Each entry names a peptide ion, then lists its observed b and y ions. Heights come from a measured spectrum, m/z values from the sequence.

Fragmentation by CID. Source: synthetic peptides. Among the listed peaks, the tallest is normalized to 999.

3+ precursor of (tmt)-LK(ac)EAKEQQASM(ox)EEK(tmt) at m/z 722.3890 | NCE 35
357.223 10 <b(4)^2>; 376.276 420 <y(1)>; 391.202 40 <y(4)^2>; 421.271 110 <b(5)^2>; 434.718 70 <y(5)^2>; 470.236 50 <y(6)^2>; 485.792 100 <b(6)^2>; 505.318 480 <y(2)>;
513.360 30 <b(2)>; 534.266 80 <y(7)^2>; 549.821 300 <b(7)^2>; 598.295 70 <y(8)^2>; 613.851 669 <b(8)^2>; 634.361 619 <y(3)>; 642.402 100 <b(3)>; 649.369 799 <b(9)^2>;
662.816 20 <y(9)^2>; 692.885 240 <b(10)^2>; 713.440 490 <b(4)>; 762.382 20 <y(11)^2>; 766.403 200 <b(11)^2>; 781.396 360 <y(4)>; 826.904 20 <y(12)^2>; 830.924 330 <b(12)^2>;
841.534 350 <b(5)>; 868.428 999 <y(5)>; 895.446 250 <b(13)^2>; 911.956 10 <y(13)^2>; 939.465 639 <y(6)>; 970.577 160 <b(6)>; 1067.524 190 <y(7)>; 1098.636 160 <b(7)>;
1195.583 60 <y(8)>; 1226.694 70 <b(8)>; 1297.731 80 <b(9)>; 1324.625 40 <y(9)>; 1384.763 30 <b(10)>

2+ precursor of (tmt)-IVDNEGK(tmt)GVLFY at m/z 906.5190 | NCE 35
343.254 180 <b(1)>; 442.323 110 <b(2)>; 506.805 60 <y(7)^2>; 557.350 699 <b(3)>; 571.326 20 <y(8)^2>; 607.861 150 <b(7)^2>; 636.372 280 <b(8)^2>; 671.393 70 <b(4)>;
685.861 789 <y(10)^2>; 742.448 999 <b(10)^2>; 800.435 250 <b(5)>; 815.982 979 <b(11)^2>; 857.457 60 <b(6)>; 955.581 30 <y(6)>; 1012.603 280 <y(7)>; 1141.646 90 <y(8)>;
1214.714 40 <b(7)>; 1255.688 749 <y(9)>; 1271.736 10 <b(8)>; 1370.804 210 <b(9)>; 1469.784 210 <y(11)>; 1483.888 10 <b(10)>

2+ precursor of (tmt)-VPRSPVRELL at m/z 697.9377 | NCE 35
315.203 20 <y(5)^2>; 329.239 470 <b(1)>; 433.276 30 <b(6)^2>; 485.296 20 <y(8)^2>; 511.327 450 <b(7)^2>; 530.330 50 <y(4)>; 533.822 460 <y(9)^2>; 575.848 589 <b(8)^2>;
582.393 220 <b(3)>; 629.398 40 <y(5)>; 632.390 999 <b(9)^2>; 669.424 400 <b(4)>; 726.451 170 <y(6)>; 766.477 10 <b(5)>; 813.483 270 <y(7)>; 865.546 50 <b(6)>;
969.584 10 <y(8)>; 1021.647 40 <b(7)>; 1066.637 260 <y(9)>

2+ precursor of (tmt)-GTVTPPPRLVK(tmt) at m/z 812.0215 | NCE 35
287.192 30 <b(1)>; 376.276 80 <y(1)>; 388.239 160 <b(2)>; 469.821 30 <y(6)^2>; 475.344 30 <y(2)>; 487.308 280 <b(3)>; 518.311 160 <b(8)^2>; 568.871 20 <y(8)^2>;
574.853 30 <b(9)^2>; 588.355 579 <b(4)>; 618.406 10 <y(9)^2>; 624.387 80 <b(10)^2>; 668.929 20 <y(10)^2>; 685.408 20 <b(5)>; 744.529 10 <y(4)>; 782.461 50 <b(6)>;
841.582 30 <y(5)>; 938.635 110 <y(6)>; 1035.615 999 <b(8)>; 1136.735 280 <y(8)>; 1148.699 10 <b(9)>; 1235.804 80 <y(9)>; 1247.767 60 <b(10)>; 1336.851 40 <y(10)>

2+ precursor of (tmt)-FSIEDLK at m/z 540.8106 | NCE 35
260.197 360 <y(2)>; 375.224 40 <y(3)>; 377.239 20 <b(1)>; 464.271 20 <b(2)>; 504.266 10 <y(4)>; 577.355 40 <b(3)>; 704.383 10 <y(6)>; 706.397 100 <b(4)>;
821.424 999 <b(5)>; 934.508 180 <b(6)>